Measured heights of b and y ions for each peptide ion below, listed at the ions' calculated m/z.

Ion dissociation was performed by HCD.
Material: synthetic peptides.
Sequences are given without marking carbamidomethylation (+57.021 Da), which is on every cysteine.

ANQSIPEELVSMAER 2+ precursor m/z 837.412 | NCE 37
175.119,10.0 (y1)
186.087,7.0 (b2)
314.146,6.0 (b3)
375.199,2.0 (y3)
401.178,7.0 (b4)
506.239,2.0 (y4)
593.271,6.0 (y5)
692.340,4.0 (y6)
805.424,6.0 (y7)
934.466,8.0 (y8)
1063.509,3.0 (y9)
1160.562,100.0 (y10)
1273.646,5.0 (y11)
1360.678,5.0 (y12)

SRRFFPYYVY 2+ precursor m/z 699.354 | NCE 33
182.081,19.0 (y1)
244.140,2.0 (b2)
281.150,21.0 (y2)
347.693,5.0 (b5^2)
396.219,8.0 (b6^2)
400.242,6.0 (b3)
444.213,1.0 (y3)
477.751,41.0 (b7^2)
547.310,3.0 (b4)
559.283,100.0 (b8^2)
608.817,48.0 (b9^2)
655.838,2.0 (y9^2)
694.378,8.0 (b5)
704.329,5.0 (y5)
791.431,2.0 (b6)
851.397,2.0 (y6)
954.494,10.0 (b7)
1117.558,13.0 (b8)
1154.567,4.0 (y8)

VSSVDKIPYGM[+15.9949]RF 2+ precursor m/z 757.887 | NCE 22
373.208,4.0 (b4)
488.235,14.0 (b5)
514.273,10.0 (y8^2)
571.787,5.0 (y9^2)
616.330,16.0 (b6)
621.321,4.0 (y10^2)
664.837,16.0 (y11^2)
708.353,10.0 (y12^2)
729.414,89.0 (b7)
786.360,100.0 (y6)
899.444,19.0 (y7)
1027.539,11.0 (y8)
1142.566,9.0 (y9)

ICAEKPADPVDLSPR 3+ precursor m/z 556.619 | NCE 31
175.119,3.0 (y1)
272.172,7.0 (y2)
274.122,32.0 (b2)
345.159,5.0 (b3)
359.204,16.0 (y3)
385.697,3.0 (b7^2)
392.222,23.0 (y7^2)
443.210,7.0 (b8^2)
472.288,47.0 (y4)
474.202,7.0 (b4)
491.737,9.0 (b9^2)
533.780,13.0 (y10^2)
541.271,5.0 (b10^2)
587.315,100.0 (y5)
597.828,21.0 (y11^2)
602.297,2.0 (b5)
662.349,3.0 (y12^2)
686.383,17.0 (y6)
697.867,30.0 (y13^2)
699.349,1.0 (b6)
770.387,5.0 (b7)
777.883,49.0 (y14^2)
783.436,77.0 (y7)
885.413,19.0 (b8)
898.463,7.0 (y8)
969.500,6.0 (y9)
982.466,3.0 (b9)
1066.553,68.0 (y10)
1194.648,1.0 (y11)
1196.562,2.0 (b11)
1323.690,1.0 (y12)

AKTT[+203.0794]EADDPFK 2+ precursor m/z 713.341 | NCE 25
147.113,11.0 (y1)
200.139,41.0 (b2)
294.181,2.0 (y2)
301.187,9.0 (b3)
391.234,100.0 (y3)
506.261,22.0 (y4)
621.288,6.0 (y5)
692.325,16.0 (y6)
821.368,9.0 (y7)
920.421,2.0 (b7)
1035.448,17.0 (b8)
1125.495,2.0 (y8)
1226.542,13.0 (y9)

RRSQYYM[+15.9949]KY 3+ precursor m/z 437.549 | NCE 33
157.108,3.0 (b2^2)
182.081,44.8 (y1)
264.654,9.0 (b4^2)
310.176,10.4 (y2)
346.185,44.8 (b5^2)
400.242,4.5 (b3)
427.717,100.0 (b6^2)
457.212,3.0 (y3)
501.235,31.3 (b7^2)
565.282,20.9 (b8^2)
691.363,6.0 (b5)
854.427,6.0 (b6)

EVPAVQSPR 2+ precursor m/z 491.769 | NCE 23
229.118,5.0 (b2)
359.204,2.0 (y3)
377.714,100.0 (y7^2)
487.262,4.0 (y4)
586.331,3.0 (y5)
657.368,2.0 (y6)
754.421,17.0 (y7)